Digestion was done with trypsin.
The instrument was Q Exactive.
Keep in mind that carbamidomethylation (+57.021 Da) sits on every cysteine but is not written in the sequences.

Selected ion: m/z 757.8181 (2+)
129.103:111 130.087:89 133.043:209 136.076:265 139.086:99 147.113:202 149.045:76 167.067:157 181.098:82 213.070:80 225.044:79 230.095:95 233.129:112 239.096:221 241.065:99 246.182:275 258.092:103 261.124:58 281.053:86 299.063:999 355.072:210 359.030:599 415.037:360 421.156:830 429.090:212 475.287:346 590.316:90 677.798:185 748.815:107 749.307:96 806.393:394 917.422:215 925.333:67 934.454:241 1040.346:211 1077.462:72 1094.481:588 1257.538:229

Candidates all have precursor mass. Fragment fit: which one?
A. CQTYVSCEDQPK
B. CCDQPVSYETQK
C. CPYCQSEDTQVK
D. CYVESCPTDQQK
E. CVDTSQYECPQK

CPYCQSEDTQVK, candidate C. A count of matched b and y ions gives 2 for A, 2 for B, 13 for C, 2 for D and 2 for E.

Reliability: firm
Assigned peaks: y1-H2O (129.103); y1-NH3 (130.087); a1 (133.043); Imm-Y (136.076); y1 (147.113); a2 (230.095); internal PY-CO (233.129); y2 (246.182); b2 (258.092); internal PY (261.124); b3 (421.156); y4 (475.287); y5 (590.316); y11(2+) (677.798); parent-H2O(2+) (748.815); parent-NH3(2+) (749.307); y7 (806.393); y8-NH3 (917.422); b7 (925.333); y8 (934.454); b8 (1040.346); y9-NH3 (1077.462); y9 (1094.481); y10 (1257.538)